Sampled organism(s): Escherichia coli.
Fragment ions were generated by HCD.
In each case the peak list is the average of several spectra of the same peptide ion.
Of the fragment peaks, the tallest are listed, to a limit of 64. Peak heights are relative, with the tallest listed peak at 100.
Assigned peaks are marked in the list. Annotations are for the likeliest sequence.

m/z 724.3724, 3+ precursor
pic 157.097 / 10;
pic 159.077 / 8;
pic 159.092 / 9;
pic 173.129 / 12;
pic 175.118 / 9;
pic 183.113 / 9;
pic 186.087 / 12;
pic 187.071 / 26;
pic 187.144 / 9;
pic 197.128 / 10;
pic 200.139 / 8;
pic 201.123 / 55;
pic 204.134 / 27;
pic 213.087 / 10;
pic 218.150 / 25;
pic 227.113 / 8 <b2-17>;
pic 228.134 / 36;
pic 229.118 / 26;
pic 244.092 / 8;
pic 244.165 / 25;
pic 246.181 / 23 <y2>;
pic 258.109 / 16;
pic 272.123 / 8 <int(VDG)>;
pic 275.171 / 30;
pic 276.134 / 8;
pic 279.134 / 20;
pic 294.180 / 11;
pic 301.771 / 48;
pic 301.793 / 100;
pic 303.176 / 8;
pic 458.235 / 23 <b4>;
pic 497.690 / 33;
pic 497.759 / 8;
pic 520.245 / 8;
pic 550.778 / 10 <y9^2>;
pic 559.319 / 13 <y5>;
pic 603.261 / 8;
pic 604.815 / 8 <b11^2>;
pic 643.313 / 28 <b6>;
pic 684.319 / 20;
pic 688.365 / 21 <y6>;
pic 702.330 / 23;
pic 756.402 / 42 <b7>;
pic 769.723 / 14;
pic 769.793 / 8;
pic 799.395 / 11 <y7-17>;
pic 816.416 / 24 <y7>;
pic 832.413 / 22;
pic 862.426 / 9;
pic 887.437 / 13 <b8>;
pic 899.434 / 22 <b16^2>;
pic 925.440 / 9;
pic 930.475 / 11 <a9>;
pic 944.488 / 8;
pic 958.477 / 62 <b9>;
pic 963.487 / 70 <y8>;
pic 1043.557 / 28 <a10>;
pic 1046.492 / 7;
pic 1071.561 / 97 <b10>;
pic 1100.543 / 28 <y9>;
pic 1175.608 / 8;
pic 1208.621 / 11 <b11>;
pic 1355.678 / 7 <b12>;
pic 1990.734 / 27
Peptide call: SRVDGQLMALHFQEGQQVK
Conf.: 0.99
Modified residues: none; Molecular formula: C93H151N29O29S; Calculated monoisotopic mass: 2170.0953 Da; Share of listed intensity explained: 42%; Bonds covered: 12 of 18